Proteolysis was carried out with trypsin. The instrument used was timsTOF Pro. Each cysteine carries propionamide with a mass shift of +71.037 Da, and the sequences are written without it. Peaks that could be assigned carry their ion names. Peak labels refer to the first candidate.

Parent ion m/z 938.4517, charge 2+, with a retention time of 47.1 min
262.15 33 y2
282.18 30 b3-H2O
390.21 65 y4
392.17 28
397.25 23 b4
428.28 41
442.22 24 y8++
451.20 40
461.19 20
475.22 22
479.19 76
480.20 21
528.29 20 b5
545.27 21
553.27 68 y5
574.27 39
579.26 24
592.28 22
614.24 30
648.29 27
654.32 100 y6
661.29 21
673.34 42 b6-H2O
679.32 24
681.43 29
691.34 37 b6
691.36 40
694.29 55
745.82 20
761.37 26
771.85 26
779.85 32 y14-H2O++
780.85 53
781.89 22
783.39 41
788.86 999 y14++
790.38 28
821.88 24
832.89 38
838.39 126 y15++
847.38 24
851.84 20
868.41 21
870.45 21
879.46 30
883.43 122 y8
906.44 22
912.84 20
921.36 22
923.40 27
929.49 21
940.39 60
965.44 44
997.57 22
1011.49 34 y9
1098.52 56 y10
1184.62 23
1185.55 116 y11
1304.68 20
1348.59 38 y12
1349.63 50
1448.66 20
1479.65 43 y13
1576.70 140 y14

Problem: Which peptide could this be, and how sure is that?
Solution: VTVPMYSSQTQTYGASR (confident, 99%)

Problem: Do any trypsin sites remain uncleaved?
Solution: No missed cleavages.

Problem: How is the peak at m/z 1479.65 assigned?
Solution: The peak at m/z 1479.65 belongs to y13, i.e. the last 13 residues (MYSSQTQTYGASR), charge 1+.

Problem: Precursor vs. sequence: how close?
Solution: Against the calculated m/z of 938.4489, the error is +3.0 ppm.

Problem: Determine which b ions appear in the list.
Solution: b4, b5 and b6.